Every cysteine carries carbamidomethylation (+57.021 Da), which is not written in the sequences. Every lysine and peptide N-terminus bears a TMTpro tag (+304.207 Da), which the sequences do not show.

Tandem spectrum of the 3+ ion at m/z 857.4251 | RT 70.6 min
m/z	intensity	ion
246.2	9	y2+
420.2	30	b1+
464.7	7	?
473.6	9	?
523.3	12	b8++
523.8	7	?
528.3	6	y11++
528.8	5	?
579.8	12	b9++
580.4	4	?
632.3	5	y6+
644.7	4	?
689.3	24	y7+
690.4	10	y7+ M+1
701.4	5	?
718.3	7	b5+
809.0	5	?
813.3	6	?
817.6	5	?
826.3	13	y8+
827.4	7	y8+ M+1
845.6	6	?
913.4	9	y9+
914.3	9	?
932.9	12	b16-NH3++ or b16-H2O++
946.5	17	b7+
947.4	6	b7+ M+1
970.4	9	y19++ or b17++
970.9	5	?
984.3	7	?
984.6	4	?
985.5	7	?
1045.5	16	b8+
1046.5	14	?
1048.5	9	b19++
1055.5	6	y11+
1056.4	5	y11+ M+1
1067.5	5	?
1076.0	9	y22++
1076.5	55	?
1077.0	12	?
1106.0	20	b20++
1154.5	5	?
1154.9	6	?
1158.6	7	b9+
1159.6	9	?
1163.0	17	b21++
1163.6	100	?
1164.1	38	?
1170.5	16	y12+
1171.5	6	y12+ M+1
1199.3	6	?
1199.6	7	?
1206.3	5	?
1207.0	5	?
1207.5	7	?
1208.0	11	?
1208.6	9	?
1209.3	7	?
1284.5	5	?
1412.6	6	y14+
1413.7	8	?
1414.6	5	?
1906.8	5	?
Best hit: N[Deamidated]GPGSIDVIEIDAASHGGVDDAR
Confidence: confident
Modified residues: deamidation on N1
Precursor mass error: -1.8 ppm
Intensity explained: 42%
Bond coverage: 14 of 22
Protein: DNA polymerase III subunit gamma/tau (dnaX, A0ABY3WTU4)
Species: Streptomyces formicae
Measured neutral mass: 2569.253 Da

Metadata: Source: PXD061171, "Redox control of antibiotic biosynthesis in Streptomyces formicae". The sample was prepared from Streptomyces formicae. Sample details: material: whole-cell biomass; medium: SFM agar; time: 5 days growth. The sample was digested using trypsin. These are CID spectra acquired on Orbitrap Eclipse. The fragment scans are low resolution (about ±0.5 m/z).